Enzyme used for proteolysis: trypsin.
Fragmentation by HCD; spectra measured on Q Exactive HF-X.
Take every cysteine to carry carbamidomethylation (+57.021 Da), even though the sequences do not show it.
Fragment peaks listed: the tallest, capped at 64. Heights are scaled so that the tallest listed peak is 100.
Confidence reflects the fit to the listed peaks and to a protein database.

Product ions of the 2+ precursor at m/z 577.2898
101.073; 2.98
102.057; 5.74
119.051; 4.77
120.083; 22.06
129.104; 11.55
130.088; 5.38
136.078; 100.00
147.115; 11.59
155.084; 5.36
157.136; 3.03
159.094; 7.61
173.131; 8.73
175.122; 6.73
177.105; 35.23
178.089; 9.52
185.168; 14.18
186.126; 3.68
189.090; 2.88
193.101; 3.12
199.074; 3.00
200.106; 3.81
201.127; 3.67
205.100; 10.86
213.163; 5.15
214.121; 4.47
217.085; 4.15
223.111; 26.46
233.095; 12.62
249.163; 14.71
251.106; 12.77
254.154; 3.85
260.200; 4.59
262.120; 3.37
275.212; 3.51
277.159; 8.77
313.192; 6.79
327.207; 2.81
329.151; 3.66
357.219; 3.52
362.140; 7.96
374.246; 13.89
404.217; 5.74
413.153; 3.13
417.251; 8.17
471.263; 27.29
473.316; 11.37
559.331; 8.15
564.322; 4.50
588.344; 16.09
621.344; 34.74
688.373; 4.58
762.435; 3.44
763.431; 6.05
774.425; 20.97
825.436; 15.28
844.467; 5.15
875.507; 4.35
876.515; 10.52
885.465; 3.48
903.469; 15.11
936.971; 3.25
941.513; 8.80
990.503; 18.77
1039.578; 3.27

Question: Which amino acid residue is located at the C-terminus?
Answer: Lysine [K].

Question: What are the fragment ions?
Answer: 102.057 imm. E | 129.104 y1-18 | 130.088 y1-17 | 136.078 imm. Y | 147.115 y1 | 159.094 imm. W | 186.126 int(VN-28) | 189.090 int(SE-28) | 199.074 int(SE-18) | 214.121 int(VN) | 217.085 int(SE) | 223.111 a2 | 233.095 b2-18 | 251.106 b2 | 260.200 y2 | 327.207 int(VNL) | 329.151 int(DVN) | 357.219 y3-17 | 362.140 b3-18 | 374.246 y3 | 473.316 y4 | 588.344 y5 | 774.425 y6 | 885.465 y7-18 | 903.469 y7 | 990.503 y8

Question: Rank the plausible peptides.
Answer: YSEWDVNLK
Confidence: firm, 99%
Likely co-fragmented peptide: VLPGVEALNNK, 2+, precursor 577.34. Ions: 213.163 b2 | 559.331 y5 | 688.373 y6 | 844.467 y8 | 941.513 y9